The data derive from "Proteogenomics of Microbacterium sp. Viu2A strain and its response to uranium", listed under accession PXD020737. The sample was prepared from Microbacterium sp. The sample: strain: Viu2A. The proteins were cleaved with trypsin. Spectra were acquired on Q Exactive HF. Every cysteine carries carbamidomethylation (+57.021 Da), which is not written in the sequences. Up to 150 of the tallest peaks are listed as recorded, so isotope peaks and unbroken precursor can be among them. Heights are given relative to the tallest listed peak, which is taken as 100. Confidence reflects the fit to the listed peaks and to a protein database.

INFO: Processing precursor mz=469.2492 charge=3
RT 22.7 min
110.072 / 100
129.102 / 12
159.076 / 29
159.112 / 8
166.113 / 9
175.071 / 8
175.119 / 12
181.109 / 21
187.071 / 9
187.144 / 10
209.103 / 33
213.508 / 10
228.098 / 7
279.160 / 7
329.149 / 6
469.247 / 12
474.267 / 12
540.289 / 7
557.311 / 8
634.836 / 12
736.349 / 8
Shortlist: {"HADAAAAAGLPERR": 0.90}
Theoretical neutral mass: 1404.7222 Da
Precursor mass error: +2.5 ppm
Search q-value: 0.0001
Order not shown by the fragments: D3-G9, P11-E12
What each peak is: immonium H = 110.07 | b2 = 209.10 | internal-AD-CO = 159.08 | a2 = 181.11 | y1 = 175.12 | y13²⁺ = 634.84 | precursor³⁺ = 469.25 | y2²⁺ = 166.11 | internal-AD = 187.07 | b9 = 736.35 | y4 = 557.31 | y4-NH3 = 540.29 | y4²⁺ = 279.16